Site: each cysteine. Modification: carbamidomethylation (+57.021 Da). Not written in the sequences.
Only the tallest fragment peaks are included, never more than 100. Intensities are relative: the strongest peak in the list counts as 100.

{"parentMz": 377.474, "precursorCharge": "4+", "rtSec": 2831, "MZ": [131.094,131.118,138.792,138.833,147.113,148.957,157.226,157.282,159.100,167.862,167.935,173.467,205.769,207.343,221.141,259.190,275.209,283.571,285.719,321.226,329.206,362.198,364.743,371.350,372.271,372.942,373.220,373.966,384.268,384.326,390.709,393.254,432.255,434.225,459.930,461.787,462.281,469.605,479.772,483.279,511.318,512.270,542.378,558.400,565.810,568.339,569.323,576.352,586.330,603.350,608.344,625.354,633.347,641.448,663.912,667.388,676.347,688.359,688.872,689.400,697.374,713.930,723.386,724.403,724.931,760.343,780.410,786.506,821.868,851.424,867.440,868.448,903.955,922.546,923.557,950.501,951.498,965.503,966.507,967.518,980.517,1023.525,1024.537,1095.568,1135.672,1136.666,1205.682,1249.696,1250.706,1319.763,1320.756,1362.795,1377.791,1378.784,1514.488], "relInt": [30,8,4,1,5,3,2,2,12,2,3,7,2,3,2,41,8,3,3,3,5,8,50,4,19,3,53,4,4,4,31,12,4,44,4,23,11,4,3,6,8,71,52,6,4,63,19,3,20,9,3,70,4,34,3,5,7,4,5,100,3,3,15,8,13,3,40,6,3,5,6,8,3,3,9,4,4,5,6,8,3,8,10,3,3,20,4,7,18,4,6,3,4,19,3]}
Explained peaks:
  147.113 y1 +K
  275.209 y2 +K
  558.400 y5 +GII
  131.094 z1 +K
  259.190 z2 +K
  372.271 z3 +I
  542.378 z5 +GI
  641.448 z6 +V
  321.226 z6++
  364.743 z7++ +S
  393.254 z8++ +G
  922.546 z9 +H
  461.787 z9++
  511.318 z10++ +V
  1135.672 z11 +N
  568.339 z11++
  131.118 c1 +L
  373.220 c3 +QN
  586.330 c5 +NV
  723.386 c6 +H
  362.198 c6++
  780.410 c7 +G
  390.709 c7++
  867.440 c8 +S
  434.225 c8++
  966.507 c9 +V
  1023.525 c10 +G
  512.270 c10++
  1249.696 c12 +II
  625.354 c12++
  1377.791 c13 +K
  689.400 c13++
  459.930 c13+++
  786.506 z8+H
  1378.784 z13+H
  965.503 c9-H
Shortlist:
- LQNNVHGSVGIIKK (0.99)
Modified residues: none; Formula: C66H115N21O19; Intensity explained: 74%; Protein: Neurobeachin (Nbea, Q9EPN1); Residues: 1097-1110; Order not fixed by the main ion series: Q2-N3

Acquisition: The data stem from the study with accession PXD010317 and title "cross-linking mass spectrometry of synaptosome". The sample originates from Mus musculus. Sample conditions: run type: fraction series; strain: C57BL/6; material: hippocampus; extract: synaptosome fraction; treatment: DSSO cross-linking; fraction: SCX fraction 19. Digestion enzyme: trypsin. MS2 spectra: ETD, acquired on LTQ Orbitrap Elite.